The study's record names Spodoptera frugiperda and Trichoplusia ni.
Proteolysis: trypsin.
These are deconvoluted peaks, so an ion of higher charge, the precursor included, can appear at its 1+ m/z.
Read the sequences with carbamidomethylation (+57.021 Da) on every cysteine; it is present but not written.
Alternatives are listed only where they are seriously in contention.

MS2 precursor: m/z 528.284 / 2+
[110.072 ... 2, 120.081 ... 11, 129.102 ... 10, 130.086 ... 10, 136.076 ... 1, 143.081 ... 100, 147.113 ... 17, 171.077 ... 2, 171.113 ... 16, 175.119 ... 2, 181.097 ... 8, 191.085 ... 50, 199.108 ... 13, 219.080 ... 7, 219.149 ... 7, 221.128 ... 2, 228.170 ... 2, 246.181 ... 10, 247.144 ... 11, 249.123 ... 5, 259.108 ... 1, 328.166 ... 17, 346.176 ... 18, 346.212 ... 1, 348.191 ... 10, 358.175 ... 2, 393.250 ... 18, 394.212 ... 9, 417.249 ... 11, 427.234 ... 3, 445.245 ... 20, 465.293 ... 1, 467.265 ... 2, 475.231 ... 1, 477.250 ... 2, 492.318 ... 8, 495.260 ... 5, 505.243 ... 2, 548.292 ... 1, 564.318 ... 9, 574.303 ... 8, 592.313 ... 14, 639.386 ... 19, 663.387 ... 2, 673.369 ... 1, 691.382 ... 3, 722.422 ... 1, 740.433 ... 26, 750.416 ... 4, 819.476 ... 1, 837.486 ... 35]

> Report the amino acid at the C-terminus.
Lysine, K.

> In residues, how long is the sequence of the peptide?
Residue count: 9.

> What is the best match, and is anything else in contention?
  SMPTFVFVK (confidence 0.99)

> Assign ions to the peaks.
120.08 imm F | 129.10 y1-H2O | 130.09 y1-NH3 | 147.11 y1 | 191.09 a2 | 219.08 b2 | 228.17 y2-H2O | 246.18 y2 | 328.17 int(PTF-H2O) | 346.18 int(PTF) | 346.21 int(VFV) | 348.19 int(TFV) | 393.25 y3 | 394.21 int(FVF) | 445.25 int(PTFV) | 492.32 y4 | 495.26 int(TFVF) | 592.31 int(PTFVF) | 639.39 y5 | 691.38 int(PTFVFV) | 722.42 y6-H2O | 740.43 y6 | 819.48 y7-H2O | 837.49 y7

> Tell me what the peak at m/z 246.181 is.
That peak, m/z 246.181, is y2: the last 2 residues (VK), charge 1+.

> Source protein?
Thioredoxin (LOC118276635, A0A2H1VFV3, Spodoptera frugiperda), residues 74 to 82.